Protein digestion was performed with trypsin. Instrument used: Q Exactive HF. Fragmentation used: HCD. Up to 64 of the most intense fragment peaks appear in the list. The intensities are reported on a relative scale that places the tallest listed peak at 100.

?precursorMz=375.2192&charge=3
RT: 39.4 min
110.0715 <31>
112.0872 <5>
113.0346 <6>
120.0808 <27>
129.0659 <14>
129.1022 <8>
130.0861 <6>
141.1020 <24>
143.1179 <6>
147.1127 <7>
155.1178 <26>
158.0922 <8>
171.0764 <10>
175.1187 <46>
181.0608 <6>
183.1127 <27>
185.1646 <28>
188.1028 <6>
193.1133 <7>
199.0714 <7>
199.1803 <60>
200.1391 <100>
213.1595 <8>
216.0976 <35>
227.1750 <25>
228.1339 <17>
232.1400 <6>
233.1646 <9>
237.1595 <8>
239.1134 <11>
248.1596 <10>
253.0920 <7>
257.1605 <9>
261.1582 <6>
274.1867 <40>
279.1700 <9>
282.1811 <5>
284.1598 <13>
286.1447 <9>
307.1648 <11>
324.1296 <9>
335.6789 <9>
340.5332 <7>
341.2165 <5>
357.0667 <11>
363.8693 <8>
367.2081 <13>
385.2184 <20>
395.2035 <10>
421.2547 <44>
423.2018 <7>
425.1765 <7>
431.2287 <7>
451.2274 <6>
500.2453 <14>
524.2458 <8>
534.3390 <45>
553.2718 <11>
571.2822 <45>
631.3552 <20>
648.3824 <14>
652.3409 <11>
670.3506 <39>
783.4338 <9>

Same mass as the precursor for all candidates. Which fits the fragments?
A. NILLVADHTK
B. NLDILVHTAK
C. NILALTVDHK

Option A. The number of matched b and y ions is 12 for A, 2 for B and 4 for C.

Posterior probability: 0.99
Annotation: {"y(1)": 147.1127, "y(2)": 248.1596, "y(3)": 385.2184, "y(3)^2": 193.1133, "y(4)": 500.2453, "y(5)": 571.2822, "y(5)^2": 286.1447, "y(6)": 670.3506, "y(6)^2": 335.6789, "y(7)": 783.4338, "b(2)": 228.1339, "b(3)": 341.2165, "y(1)-18": 129.1022, "y(1)-17": 130.0861, "y(3)-18": 367.2081, "y(5)-18": 553.2718, "y(6)-18": 652.3409, "a(2)": 200.1391, "internal ADH": 324.1296, "internal ADHT": 425.1765, "imm(H)": 110.0715}